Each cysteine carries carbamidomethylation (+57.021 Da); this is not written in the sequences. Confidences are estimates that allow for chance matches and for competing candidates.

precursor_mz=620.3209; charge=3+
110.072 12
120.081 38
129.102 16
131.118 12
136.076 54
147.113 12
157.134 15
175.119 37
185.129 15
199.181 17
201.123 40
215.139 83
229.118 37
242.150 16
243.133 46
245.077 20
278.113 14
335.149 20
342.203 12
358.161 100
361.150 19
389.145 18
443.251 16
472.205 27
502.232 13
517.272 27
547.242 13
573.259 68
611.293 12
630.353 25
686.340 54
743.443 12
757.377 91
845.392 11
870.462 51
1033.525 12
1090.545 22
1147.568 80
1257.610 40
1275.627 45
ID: LEDLIQGGYLALTHCR
Confidence in the match: 99%
PTMs: only the fixed ones; Elemental formula: C81H131N23O25S; Precursor error: +0.1 ppm; Share of listed intensity explained: 80%; Bonds covered: 13 of 15; Precursor neutral mass: 1857.941 Da; Order not fixed by the main ion series: L1-E2
Fragment annotation:
110.072 12 imm. H
120.081 38 none
129.102 16 none
131.118 12 none
136.076 54 imm. Y
147.113 12 none
157.134 15 int. LA-CO
175.119 37 y1
185.129 15 int. LA
199.181 17 none
201.123 40 int. DL-CO
215.139 83 a2
229.118 37 int. DL
242.150 16 int. IQ
243.133 46 b2
245.077 20 int. ED
278.113 14 int. GGY
335.149 20 y2
342.203 12 int. DLI
358.161 100 b3
361.150 19 none
389.145 18 none
443.251 16 none
472.205 27 y3
502.232 13 none
517.272 27 none
547.242 13 none
573.259 68 y4
611.293 12 none
630.353 25 none
686.340 54 y5
743.443 12 none
757.377 91 y6
845.392 11 none
870.462 51 y7
1033.525 12 y8
1090.545 22 y9
1147.568 80 y10
1257.610 40 y11-H2O
1275.627 45 y11

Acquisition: Organisms in this study: Spodoptera frugiperda and Trichoplusia ni. The sample: strain: Sf21; material: cells; extract: tryptic peptides, high pH reversed-phase prefractionated; method: MaxQuant Andromeda peak list, HCD FTMS. The peptides come from proteins digested with trypsin. The software merged each recognised isotope cluster into one peak at charge 1.